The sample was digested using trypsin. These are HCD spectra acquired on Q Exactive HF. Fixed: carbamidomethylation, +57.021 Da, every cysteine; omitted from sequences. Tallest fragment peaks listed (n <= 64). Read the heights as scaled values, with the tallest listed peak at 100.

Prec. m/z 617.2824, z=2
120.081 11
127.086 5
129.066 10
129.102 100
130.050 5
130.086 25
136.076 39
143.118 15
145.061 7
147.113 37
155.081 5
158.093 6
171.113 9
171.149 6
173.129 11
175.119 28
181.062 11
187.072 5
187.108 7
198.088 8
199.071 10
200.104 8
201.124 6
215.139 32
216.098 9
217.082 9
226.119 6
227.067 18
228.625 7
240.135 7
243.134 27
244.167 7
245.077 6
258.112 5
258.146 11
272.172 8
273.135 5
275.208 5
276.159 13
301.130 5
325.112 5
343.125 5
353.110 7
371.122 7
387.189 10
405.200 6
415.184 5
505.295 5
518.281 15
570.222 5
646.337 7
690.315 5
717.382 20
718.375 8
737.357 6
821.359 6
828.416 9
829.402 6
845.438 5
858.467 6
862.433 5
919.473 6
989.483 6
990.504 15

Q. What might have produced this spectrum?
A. EDGSQAQLEEK
ID confidence: secure

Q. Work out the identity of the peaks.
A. {"129.102": "y1-18", "130.086": "y1-17", "147.113": "y1", "217.082": "a2", "227.067": "b2-18", "245.077": "b2", "258.146": "y2-18", "276.159": "y2", "371.122": "b4-18", "387.189": "y3-18", "405.200": "y3", "518.281": "y4", "570.222": "b6-18", "646.337": "y5", "717.382": "y6", "828.416": "y7-17", "845.438": "y7", "989.483": "y9"}

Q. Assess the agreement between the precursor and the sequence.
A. -1.5 ppm, based on a calculated m/z of 617.2833.

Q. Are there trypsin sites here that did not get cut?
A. No missed sites.

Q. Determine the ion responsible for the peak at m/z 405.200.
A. The peak at m/z 405.200 is the ion y3, which here means the last 3 residues (EEK), charge 1+.